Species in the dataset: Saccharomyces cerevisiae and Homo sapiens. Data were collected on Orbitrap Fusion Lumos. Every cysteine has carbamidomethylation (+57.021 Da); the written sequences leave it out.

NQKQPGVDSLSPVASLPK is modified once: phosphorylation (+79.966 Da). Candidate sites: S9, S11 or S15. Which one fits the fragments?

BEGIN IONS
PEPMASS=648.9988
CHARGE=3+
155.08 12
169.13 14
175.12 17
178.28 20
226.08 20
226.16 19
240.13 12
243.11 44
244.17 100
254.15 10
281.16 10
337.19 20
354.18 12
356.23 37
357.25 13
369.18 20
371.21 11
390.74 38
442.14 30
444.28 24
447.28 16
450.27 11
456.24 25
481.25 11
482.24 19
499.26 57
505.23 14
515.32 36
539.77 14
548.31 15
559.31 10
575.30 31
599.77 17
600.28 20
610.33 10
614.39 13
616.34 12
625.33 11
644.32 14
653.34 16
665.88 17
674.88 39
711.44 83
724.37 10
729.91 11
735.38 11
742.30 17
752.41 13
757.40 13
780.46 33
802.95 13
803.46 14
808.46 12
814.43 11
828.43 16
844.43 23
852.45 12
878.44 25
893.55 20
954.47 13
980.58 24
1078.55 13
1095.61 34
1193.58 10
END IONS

The observation of y8 at 878.44 and b9 at 954.47 is consistent with S11 and inconsistent with S9. A fit to y7 2+ at 356.23, y5 at 515.32 and y7 at 711.44 is obtained with S11 and not with S15. The residue carrying it is S11: NQKQPGVDSLS[Phospho]PVASLPK.

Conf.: high, 99%
Identified fragments: 155.08 = int PG, 226.08 = b2-NH3, 226.16 = y2-H2O, 243.11 = b2, 244.17 = y2, 254.15 = int PGV, 354.18 = b3-NH3, 356.23 = y7 2+, 357.25 = y3, 369.18 = int PGVD, 371.21 = b3, 390.74 = y8-H3PO4 2+, 444.28 = y4, 447.28 = y9-H3PO4 2+, 481.25 = b4-H2O, 482.24 = b4-NH3, 499.26 = b4, 515.32 = y5, 548.31 = y11-H3PO4 2+, 614.39 = y6, 616.34 = precursor-H3PO4 3+, 653.34 = b6, 674.88 = y14-H3PO4 2+, 711.44 = y7, 735.38 = b7-NH3, 752.41 = b7, 780.46 = y8-H3PO4, 802.95 = y16-H3PO4 2+, 803.46 = y16-H3PO4 2+ isotope, 878.44 = y8, 893.55 = y9-H3PO4, 954.47 = b9, 980.58 = y10-H3PO4, 1078.55 = y10, 1095.61 = y11-H3PO4, 1193.58 = y11